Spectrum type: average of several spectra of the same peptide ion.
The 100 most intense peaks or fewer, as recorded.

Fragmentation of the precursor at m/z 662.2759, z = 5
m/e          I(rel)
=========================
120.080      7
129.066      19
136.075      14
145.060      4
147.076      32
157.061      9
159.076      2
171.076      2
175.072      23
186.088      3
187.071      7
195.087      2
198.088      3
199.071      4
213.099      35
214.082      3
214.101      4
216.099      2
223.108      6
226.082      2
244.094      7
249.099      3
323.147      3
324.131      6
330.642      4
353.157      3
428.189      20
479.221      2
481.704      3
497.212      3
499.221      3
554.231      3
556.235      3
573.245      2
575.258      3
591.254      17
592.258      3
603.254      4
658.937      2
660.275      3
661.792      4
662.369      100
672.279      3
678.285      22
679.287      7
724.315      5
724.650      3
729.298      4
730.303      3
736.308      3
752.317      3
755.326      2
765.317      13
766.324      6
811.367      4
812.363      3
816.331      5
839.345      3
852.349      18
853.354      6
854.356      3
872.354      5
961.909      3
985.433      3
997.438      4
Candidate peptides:
- SSSSGQHGSGLGESSGFGHHESSSGQSSSYSQHG [fairly high, 90%]
Modified residues: none; Elemental formula: C131H191N45O57; Protein: Hornerin (HRNR, Q86YZ3); Taxon: Homo sapiens; Order taken from the database: S3-G10, G12-Q26, S31-Q32, H33-G34
Fragment assignments: [(213.099, "y(2)"), (428.189, "y(4)"), (591.254, "y(5)"), (678.285, "y(6)"), (765.317, "y(7)"), (852.349, "y(8)"), (175.072, "b(2)"), (872.354, "b(10)"), (985.433, "b(11)"), (195.087, "y(2)-H2O"), (323.147, "y(3)-H2O"), (324.131, "y(3)-NH3"), (573.245, "y(5)-H2O"), (660.275, "y(6)-H2O"), (330.642, "y(6)-H2O^2+"), (481.704, "y(9)-H2O^2+"), (157.061, "b(2)-H2O"), (244.094, "b(3)-H2O"), (147.076, "a(2)"), (145.060, "int SG"), (159.076, "int GE-CO"), (186.088, "int GQ"), (187.071, "int GE"), (198.088, "int QS-H2O"), (216.099, "int QS"), (353.157, "int SQH"), (479.221, "int FGHH"), (120.080, "imm F"), (136.075, "imm Y"), (214.101, "y(2) M+1"), (592.258, "y(5) M+1"), (679.287, "y(6) M+1"), (766.324, "y(7) M+1"), (853.354, "y(8) M+1"), (854.356, "y(8) M+2")]

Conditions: Sample organism: Homo sapiens. Fragmentation mode: HCD.